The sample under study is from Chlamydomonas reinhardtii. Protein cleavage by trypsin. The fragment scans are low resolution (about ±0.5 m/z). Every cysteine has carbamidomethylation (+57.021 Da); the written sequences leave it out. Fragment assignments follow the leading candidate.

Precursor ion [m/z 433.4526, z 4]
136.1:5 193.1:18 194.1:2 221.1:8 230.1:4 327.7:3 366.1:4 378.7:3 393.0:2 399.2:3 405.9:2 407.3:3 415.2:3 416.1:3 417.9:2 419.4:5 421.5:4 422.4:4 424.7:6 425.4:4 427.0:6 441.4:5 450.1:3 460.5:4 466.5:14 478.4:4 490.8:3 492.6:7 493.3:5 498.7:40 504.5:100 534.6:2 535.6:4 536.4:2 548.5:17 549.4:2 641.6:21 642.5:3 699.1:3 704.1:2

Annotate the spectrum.
* 425.4 = y3+
* 441.4 = y7++
* 490.8 = y8++
* 548.5 = y9++
* 641.6 = y11++
* 699.1 = y12++
* 466.5 = y12+++
* 504.5 = y13+++
* 221.1 = b2+
* 450.1 = b4+
* 193.1 = a2+
* 136.1 = imm. Y

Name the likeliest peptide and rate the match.
GYNDGEDVAHTFLHR
Chance of being right: 0.99

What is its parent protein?
tRNA-dihydrouridine(47) synthase [NAD(P)(+)] (CHLRE_04g229948v5, A0A2K3DUZ8), residues 568 to 582.

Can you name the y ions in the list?
y3, y7, y8, y9, y11, y12 and y13.

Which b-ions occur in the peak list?
b2 and b4.